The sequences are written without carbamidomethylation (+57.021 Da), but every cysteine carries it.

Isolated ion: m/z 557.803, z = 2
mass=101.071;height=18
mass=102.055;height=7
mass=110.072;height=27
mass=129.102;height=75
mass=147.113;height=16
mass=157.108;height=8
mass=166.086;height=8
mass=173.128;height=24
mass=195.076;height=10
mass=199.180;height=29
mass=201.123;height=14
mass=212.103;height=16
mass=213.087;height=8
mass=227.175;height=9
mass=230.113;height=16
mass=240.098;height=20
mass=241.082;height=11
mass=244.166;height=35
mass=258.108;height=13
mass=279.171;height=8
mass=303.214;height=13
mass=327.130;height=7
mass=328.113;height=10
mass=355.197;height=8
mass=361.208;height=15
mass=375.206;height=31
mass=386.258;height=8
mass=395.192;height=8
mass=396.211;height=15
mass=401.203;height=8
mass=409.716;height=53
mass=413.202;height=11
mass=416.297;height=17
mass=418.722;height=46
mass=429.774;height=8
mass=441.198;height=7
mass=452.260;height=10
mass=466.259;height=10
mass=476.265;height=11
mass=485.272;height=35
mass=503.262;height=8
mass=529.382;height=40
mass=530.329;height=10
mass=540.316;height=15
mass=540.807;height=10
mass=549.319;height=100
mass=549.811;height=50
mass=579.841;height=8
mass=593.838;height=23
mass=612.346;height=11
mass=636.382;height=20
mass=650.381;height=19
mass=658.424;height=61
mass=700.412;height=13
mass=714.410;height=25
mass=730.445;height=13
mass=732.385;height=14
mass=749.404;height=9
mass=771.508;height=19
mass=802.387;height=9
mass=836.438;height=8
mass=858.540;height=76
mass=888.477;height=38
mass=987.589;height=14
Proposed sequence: KAINGQHSLF
Conf.: secure, 98%
Close rivals: none
Chemical formula: C50H79N15O14
Matched intensity: 20%
Bond coverage: 5 of 9
Protein: Inter-alpha-trypsin inhibitor heavy chain H4 (ITIH4, Q3T052)
Protein's organism: Bos taurus
Precursor neutral mass: 1113.591 Da
Termini: one end was not made by the enzyme
Peak assignments: 101.07 imm(Q) | 110.07 imm(H) | 166.09 y1+ | 279.17 y2+ | 375.21 b7++ | 409.72 b8-H2O++ | 418.72 b8++ | 466.26 b9-H2O++ | 503.26 y4+ | 612.35 b6+ | 732.39 b7-NH3+ | 749.40 b7+ | 802.39 y7+ | 836.44 b8+

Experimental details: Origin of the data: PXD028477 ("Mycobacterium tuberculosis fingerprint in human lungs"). Species listed for the study: Homo sapiens and Mycobacterium tuberculosis H37Rv. Proof-of-concept study testing whether pulmonary tuberculosis can be diagnosed from exhaled breath condensate (EBC) by detecting Mycobacterium tuberculosis lipids, lipoarabinomannan and proteins. Label-free proteomics compared individual EBCs from smear-positive adult TB patients and culture- or smear-positive children with healthy adults, healthy children and adults with bacterial pneumonia, and followed some children during anti-TB treatment. Proteins were subjected to digestion with trypsin. Spectra from Q Exactive HF-X.